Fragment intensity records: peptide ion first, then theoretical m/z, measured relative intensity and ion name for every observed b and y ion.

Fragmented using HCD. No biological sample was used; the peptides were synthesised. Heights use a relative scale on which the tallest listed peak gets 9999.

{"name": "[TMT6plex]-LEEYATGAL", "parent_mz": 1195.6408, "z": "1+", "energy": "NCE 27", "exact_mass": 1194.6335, "mz": [343.254,361.208,432.245,472.297,595.309,601.339,764.403,835.440,936.488,993.509,1064.546], "relInt": [2199,200,200,3401,200,6498,7597,9999,7797,4599,8900], "assignment": ["b1+","y4+","y5+","b2+","y6+","b3+","b4+","b5+","b6+","b7+","b8+"]}

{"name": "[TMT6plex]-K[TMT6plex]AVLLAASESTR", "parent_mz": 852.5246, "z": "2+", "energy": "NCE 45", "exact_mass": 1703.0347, "mz": [175.119,276.167,363.199,492.241,527.873,563.392,579.273,587.428,606.908,650.310,658.465,721.348,757.534,834.432,870.618,947.516,983.702,1046.584,1054.739,1117.621,1529.930], "relInt": [9999,1807,6264,1204,6141,2770,1084,8917,964,1445,5661,1807,5902,1687,4576,1325,2048,843,1445,1325,723], "assignment": ["y1+","y2+","y3+","y4+","b6++","b7++","y5+","b1+","b8++","y6+","b2+","y7+","b3+","y8+","b4+","y9+","b5+","y10+","b6+","y11+","b11+"]}

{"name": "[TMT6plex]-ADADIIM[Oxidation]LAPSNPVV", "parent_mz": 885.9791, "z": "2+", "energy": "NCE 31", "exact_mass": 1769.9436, "mz": [217.155,301.207,314.207,416.234,428.250,487.271,602.298,612.335,683.372,715.382,828.466,975.502,1088.586,1159.623,1343.708,1457.751], "relInt": [400,200,5000,800,1000,300,2800,5097,1100,3401,4199,3798,4099,9999,300,1000], "assignment": ["y2+","b1+","y3+","b2+","y4+","b3+","b4+","y6+","y7+","b5+","b6+","b7+","b8+","b9+","b11+","b12+"]}

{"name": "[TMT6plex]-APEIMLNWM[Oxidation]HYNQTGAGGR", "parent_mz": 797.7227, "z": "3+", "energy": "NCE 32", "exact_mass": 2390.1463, "mz": [175.119,289.162,301.207,360.199,417.220,518.268,527.303,530.750,604.267,640.387,646.327,697.307,734.868,754.328,760.370,771.427,884.511,923.433,998.554,1045.980,1060.492,1184.634,1331.669], "relInt": [1000,1000,5497,500,3000,3000,2500,7997,1999,6000,1999,1500,1500,1500,8998,9999,4499,9999,7499,1000,6498,1999,1000], "assignment": ["y1+","y3+","b1+","y4+","y5+","y6+","b3+","y10++","y11++","b4+","y7+","y12++","b10++","y13++","y8+","b5+","b6+","y9+","b7+","y18++","y10+","b8+","b9+"]}

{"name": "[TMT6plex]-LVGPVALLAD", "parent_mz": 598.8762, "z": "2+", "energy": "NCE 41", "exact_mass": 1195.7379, "mz": [134.045,205.082,343.254,442.323,499.344,596.397,695.465,766.502,879.586], "relInt": [300,500,1100,1500,4399,200,5497,9999,2199], "assignment": ["y1+","y2+","b1+","b2+","b3+","b4+","b5+","b6+","b7+"]}

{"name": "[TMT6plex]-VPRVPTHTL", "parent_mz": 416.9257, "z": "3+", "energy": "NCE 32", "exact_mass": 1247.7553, "mz": [132.102,233.150,291.700,329.239,341.234,370.208,389.760,426.291,440.284,460.769,508.814,559.338,879.561], "relInt": [1100,2800,1700,1899,600,200,300,4099,9999,100,7001,500,400], "assignment": ["y1+","y2+","b3++","b1+","b4++","y3+","b5++","b2+","b6++","y8++","b7++","b8++","b6+"]}

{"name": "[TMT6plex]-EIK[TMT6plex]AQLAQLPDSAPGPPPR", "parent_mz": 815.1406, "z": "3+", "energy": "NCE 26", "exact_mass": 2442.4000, "mz": [175.119,272.172,310.679,359.213,369.224,415.281,450.800,466.277,472.297,495.754,514.829,523.299,552.296,571.371,606.889,620.352,670.919,691.389,727.461,772.415,778.421,829.555,833.501,877.017,893.448,900.592,912.535,986.562,989.572,990.500,1028.651,1043.104,1086.625,1103.584,1141.734,1212.772,1231.643,1302.680,1340.830,1415.764,1453.914,1614.860], "relInt": [1400,800,200,1100,100,600,800,500,400,400,4299,300,200,3701,5000,2700,9999,500,5200,500,4799,300,1000,300,900,300,500,300,400,9301,500,600,200,1899,500,600,1100,1400,700,600,400,400], "assignment": ["y1+","y2+","y6++","b1+","y3+","b3++","b4++","y4+","b2+","y10++","b5++","y5+","y11++","b6++","b7++","y6+","b8++","y7+","b9++","y15++","y8+","b3+","b11++","b12++","y9+","b4+","b13++","y17++","b15++","y10+","b5+","y18++","b17++","y11+","b6+","b7+","y12+","y13+","b8+","y14+","b9+","y16+"]}

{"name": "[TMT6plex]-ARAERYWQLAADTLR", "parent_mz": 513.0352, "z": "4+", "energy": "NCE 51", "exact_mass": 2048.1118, "mz": [175.119,229.158,264.676,271.835,288.203,301.207,326.189,329.198,388.215,389.251,407.248,430.902,444.251,468.596,488.780,492.275,504.278,554.297,575.315,581.820,645.849,646.352,657.388,702.391,737.909,759.436,830.941], "relInt": [9999,1349,225,1798,1236,1124,337,1236,449,6069,1124,1798,225,562,787,337,1461,225,1686,2472,787,2247,562,225,112,449,112], "assignment": ["y1+","b2++","b3++","b5+++","y2+","b1+","b6+++","b4++","b7+++","y3+","b5++","b8+++","y8++","b9+++","b6++","b10+++","y4+","b12+++","y5+","b7++","b8++","y6+","b4+","b9++","b10++","y7+","b12++"]}

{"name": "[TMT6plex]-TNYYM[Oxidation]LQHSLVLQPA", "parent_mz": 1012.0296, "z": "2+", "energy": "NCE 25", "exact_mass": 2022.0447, "mz": [187.108,315.166,331.218,608.324,648.816,692.332,708.371,748.874,771.387,789.903,798.408,854.950,864.494,918.979,967.506,1031.507,1159.566,1296.624,1383.656,1496.740,1595.809,1708.893], "relInt": [1000,300,100,200,1000,2800,200,3798,200,300,8500,5200,200,9999,400,200,600,300,100,100,200,200], "assignment": ["y2+","y3+","b1+","b3+","b8++","b9++","y12++","b10++","b4+","y13++","b11++","b12++","y8+","b13++","b14++","b6+","b7+","b8+","b9+","b10+","b11+","b12+"]}

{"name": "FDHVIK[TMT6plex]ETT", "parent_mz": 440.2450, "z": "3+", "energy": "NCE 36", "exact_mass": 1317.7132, "mz": [120.066,221.113,263.103,400.162,460.287,485.290,499.230,549.811,612.314,707.414,820.498,919.566], "relInt": [4799,1100,300,9999,200,1600,2500,300,400,500,200,100], "assignment": ["y1+","y2+","b2+","b3+","y6++","b6++","b4+","b7++","b5+","y4+","y5+","y6+"]}

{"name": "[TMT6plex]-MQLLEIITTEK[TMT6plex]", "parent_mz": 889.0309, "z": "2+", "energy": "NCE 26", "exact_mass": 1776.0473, "mz": [361.211,376.276,489.269,505.318,602.353,606.366,707.414,715.437,820.498,844.480,933.582,957.564,1062.624,1070.648,1171.696,1175.708,1272.744,1288.792,1401.786,1416.851], "relInt": [6201,8500,5600,3999,7299,4899,9999,7402,9799,9501,6801,8100,6000,6201,2300,4599,600,2300,1700,2900], "assignment": ["b1+","y1+","b2+","y2+","b3+","y3+","y4+","b4+","y5+","b5+","y6+","b6+","y7+","b7+","b8+","y8+","b9+","y9+","b10+","y10+"]}

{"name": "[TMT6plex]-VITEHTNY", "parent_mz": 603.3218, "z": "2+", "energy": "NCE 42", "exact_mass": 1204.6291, "mz": [182.081,329.239,332.140,405.240,442.323,455.763,543.370,672.413,809.472], "relInt": [400,4599,200,1400,3701,400,4899,9999,200], "assignment": ["y1+","b1+","y5++","b5++","b2+","b6++","b3+","b4+","b5+"]}